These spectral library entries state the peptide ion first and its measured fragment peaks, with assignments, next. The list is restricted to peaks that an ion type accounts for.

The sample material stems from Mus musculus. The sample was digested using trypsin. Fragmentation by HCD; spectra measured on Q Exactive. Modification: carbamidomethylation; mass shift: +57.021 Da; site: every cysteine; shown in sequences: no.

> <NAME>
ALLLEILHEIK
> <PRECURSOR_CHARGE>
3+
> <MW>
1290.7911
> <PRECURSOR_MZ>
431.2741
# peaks
110.072 / 182 imm(H); 157.134 / 999 a(2)+
185.128 / 139 b(2)+; 497.803 / 153 y(8)++
526.297 / 123 y(4)+; 639.380 / 224 y(5)+
752.466 / 172 y(6)+; 881.504 / 468 y(7)+
$$$$
Confidence: 0.99